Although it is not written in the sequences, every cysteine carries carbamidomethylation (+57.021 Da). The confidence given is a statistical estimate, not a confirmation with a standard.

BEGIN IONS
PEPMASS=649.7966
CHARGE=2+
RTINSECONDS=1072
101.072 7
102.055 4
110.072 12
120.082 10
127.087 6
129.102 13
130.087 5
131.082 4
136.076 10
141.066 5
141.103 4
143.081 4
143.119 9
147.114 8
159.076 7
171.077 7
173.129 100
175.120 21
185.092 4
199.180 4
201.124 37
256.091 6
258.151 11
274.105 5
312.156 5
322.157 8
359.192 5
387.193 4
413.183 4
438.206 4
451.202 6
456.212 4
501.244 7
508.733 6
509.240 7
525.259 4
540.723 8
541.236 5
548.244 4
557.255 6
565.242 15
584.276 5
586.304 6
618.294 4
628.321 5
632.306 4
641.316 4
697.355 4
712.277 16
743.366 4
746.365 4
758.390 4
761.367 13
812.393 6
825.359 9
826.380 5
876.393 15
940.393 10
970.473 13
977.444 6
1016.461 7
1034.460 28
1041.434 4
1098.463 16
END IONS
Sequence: SLGTDLM[Oxidation]NEM[Oxidation]R (confident)
Elemental formula: C50H87N15O21S2
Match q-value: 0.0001
From protein: Integrin beta-1 (ITGB1, P05556)
Species: Homo sapiens
Residues whose order the peaks leave open: S1-L2
Fragment ions: immonium E (102.055), GT-CO internal (131.082), GT-H2O internal (141.066), GT internal (159.076), a(2) (173.129), y(1) (175.120), b(2) (201.124), GTD internal (274.105), y(2) (322.157), b(4) (359.192), y(6)++ (413.183), y(3) (451.202), b(5)-H2O (456.212), y(4)-CH4SO (501.244), y(9)-H2O++ (540.723), y(4) (565.242), y(5) (712.277), y(6)-CH4SO (761.367), y(6) (825.359), y(7)-CH4SO (876.393), y(7) (940.393), y(8)-CH4SO (977.444), y(9)-CH4SO (1034.460), y(8) (1041.434), y(9) (1098.463)

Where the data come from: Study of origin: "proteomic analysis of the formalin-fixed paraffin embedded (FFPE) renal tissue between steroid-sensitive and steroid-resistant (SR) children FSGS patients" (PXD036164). The analysed material came from Homo sapiens. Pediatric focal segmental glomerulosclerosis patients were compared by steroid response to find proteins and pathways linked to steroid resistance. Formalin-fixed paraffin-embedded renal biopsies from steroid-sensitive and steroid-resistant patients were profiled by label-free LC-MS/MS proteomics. Sample details: material: kidney biopsy, formalin-fixed paraffin-embedded; clinical group: focal segmental glomerulosclerosis (children). The sample was digested using trypsin. How were the spectra acquired? On Q Exactive HF, using HCD.